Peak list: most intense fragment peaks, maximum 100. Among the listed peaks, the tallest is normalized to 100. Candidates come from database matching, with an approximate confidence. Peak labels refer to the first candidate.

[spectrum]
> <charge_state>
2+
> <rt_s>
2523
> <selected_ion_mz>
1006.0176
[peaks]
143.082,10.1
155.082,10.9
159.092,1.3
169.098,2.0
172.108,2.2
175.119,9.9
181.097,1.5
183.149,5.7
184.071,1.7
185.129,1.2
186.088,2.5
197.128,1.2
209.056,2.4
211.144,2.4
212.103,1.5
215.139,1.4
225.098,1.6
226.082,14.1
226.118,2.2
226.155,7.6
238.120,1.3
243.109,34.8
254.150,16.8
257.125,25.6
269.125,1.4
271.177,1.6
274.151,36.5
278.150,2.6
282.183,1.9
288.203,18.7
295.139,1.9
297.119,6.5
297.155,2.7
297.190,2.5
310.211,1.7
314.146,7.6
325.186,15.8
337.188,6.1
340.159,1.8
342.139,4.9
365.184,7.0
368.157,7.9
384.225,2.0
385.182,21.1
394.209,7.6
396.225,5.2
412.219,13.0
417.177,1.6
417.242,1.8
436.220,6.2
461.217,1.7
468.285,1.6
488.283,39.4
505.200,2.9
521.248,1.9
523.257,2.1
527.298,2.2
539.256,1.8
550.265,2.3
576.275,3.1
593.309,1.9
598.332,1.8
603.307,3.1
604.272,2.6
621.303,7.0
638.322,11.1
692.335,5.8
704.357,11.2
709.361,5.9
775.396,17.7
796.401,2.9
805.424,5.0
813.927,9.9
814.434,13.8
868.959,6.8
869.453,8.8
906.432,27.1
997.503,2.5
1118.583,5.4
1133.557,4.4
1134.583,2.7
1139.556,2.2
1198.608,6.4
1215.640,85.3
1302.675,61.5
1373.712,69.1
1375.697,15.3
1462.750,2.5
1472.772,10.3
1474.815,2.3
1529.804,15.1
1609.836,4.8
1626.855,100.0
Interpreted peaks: none made
Likeliest peptide: no reliable match

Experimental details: The sample was digested using trypsin. Recorded on Q Exactive.